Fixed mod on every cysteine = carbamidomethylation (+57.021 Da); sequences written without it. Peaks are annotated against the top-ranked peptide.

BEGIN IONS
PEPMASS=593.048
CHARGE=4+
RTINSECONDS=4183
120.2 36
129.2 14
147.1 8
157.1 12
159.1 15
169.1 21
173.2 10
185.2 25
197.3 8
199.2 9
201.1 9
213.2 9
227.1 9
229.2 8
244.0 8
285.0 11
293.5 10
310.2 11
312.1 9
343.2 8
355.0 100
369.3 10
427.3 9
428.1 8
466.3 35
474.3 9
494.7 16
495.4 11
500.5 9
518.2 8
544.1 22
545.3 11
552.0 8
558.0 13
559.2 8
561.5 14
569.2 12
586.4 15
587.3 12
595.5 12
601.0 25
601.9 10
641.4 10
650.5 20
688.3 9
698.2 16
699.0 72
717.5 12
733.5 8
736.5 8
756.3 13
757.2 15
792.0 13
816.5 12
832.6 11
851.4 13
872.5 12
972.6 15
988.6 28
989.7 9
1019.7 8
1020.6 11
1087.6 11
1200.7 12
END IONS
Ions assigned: 312.1 (y2), 736.5 (y5), 851.4 (y6), 988.6 (y7), 1087.6 (y8), 1200.7 (y9), 650.5 (y10^2), 699.0 (y11^2), 466.3 (y11^3), 756.3 (y12^2), 792.0 (y13^2), 185.2 (b2), 569.2 (b6), 972.6 (b18^2), 157.1 (a2 or y1-18), 601.0 (y9^2 or y15^3), 120.2 (imm. F), 989.7 (y7 iso1)
Leading candidate: LATPEGFAADPVLVHDFYNHR
Estimated probability: 99%
Modified residues: none; Calculated mass: 2368.1600 Da; Share of listed intensity explained: 38%; Bonds covered: 13 of 20; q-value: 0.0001; Organism: Methylorubrum extorquens; Observed mass: 2368.163 Da

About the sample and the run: The origin of the sample is Methylorubrum extorquens PA1. Experimental condition: strain: PA1; material: bacterial cells. Enzyme: trypsin. The instrument in this experiment was Orbitrap Fusion; ions were fragmented by HCD. The fragment scans are low resolution (about ±0.5 m/z).